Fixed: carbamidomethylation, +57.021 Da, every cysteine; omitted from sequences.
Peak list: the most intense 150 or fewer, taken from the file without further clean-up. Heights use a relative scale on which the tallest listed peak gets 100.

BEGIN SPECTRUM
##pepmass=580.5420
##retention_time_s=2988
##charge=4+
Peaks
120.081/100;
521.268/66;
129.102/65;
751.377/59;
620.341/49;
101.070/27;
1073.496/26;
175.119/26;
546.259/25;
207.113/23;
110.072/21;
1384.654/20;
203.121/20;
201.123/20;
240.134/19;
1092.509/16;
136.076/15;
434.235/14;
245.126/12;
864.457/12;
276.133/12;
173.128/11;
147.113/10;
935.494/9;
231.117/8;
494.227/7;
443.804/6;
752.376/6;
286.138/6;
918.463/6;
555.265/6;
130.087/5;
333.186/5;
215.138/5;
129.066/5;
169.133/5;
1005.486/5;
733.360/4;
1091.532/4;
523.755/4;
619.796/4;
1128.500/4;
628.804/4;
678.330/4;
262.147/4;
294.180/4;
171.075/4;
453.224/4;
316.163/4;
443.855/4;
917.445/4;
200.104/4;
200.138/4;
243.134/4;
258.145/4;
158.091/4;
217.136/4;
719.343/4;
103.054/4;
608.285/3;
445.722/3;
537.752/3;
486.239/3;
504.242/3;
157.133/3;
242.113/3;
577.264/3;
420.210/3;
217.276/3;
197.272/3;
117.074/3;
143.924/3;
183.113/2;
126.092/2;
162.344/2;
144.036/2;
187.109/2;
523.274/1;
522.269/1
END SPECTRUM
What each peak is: 175.119: y1 +R | 262.147: y2 +S | 333.186: y3 +A | 434.235: y4 +T | 521.268: y5 +S | 620.341: y6 +V | 751.377: y7 +M | 864.457: y8 +L | 935.494: y9 +A | 918.463: y18^2+ | 258.145: b2 +EK | 555.265: b11^2+ | 628.804: b12^2+ +F | 1384.654: b13 +Q | 158.091: y1-17 | 245.126: y2-17 | 316.163: y3-17 | 504.242: y5-17 | 733.360: y7-18 | 523.274: y10-18^2+ | 240.134: b2-18 | 917.445: b9-18 | 1091.532: b11-18 | 1092.509: b11-17 | 546.259: b11-18^2+ | 619.796: b12-18^2+ | 719.343: b14-18^2+ | 129.066: AG internal | 187.109: SV internal | 200.104: QA internal | 203.121: MV-28 internal | 231.117: MV internal | 276.133: FQ internal | 101.070: immonium Q | 110.072: immonium H | 120.081: immonium F | 522.269: y5 13C | 752.376: y7 13C
Sequence: EKPEHAGSVSSFQALMVSTASR
Confidence in the match: almost certain
Theoretical neutral mass: 2318.1325 Da
Error: +2.8 ppm
Bonds covered: 13 of 21
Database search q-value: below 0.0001
Protein match: Putative sodium/glutamine symporter GlnT (glnT, A0A0B7GUF9)
Residues: 52-73
Neutral mass: 2318.139 Da
Order taken from the database: E1-K2, P3-E4, H5-S11

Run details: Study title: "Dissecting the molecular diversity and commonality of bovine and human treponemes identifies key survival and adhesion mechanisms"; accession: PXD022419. Conditions of this sample: material: cell pellet. Digestion protease: trypsin. Instrument for these spectra: Q Exactive.